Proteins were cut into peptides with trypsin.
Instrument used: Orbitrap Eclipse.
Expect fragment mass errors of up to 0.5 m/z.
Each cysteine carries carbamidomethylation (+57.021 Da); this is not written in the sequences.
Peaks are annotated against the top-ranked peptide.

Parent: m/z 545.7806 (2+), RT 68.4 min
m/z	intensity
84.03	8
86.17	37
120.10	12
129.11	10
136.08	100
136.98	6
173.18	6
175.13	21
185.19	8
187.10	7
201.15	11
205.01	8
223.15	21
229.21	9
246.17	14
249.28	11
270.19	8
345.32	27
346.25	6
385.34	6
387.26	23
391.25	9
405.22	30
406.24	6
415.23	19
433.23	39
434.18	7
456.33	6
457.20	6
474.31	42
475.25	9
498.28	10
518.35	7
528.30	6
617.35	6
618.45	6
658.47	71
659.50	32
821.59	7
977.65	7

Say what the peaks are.
175.13 -> y1 | 246.17 -> y2 | 345.32 -> y3 | 474.31 -> y4 | 658.47 -> y6 | 821.59 -> y7 | 270.19 -> b3 | 433.23 -> b4 | 617.35 -> b6 | 229.21 -> y2-NH3 | 456.33 -> y4-H2O | 457.20 -> y4-NH3 | 415.23 -> b4-H2O | 84.03 -> a1 | 405.22 -> a4 | 518.35 -> a5 | 86.17 -> imm L/I | 136.08 -> imm Y | 434.18 -> b4 M+1 | 475.25 -> y4 M+1 | 659.50 -> y6 M+1

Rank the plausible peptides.
(pyro)-QASYLAEVAR (confidence 0.99)

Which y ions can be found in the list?
y1, y2, y3, y4, y6 and y7.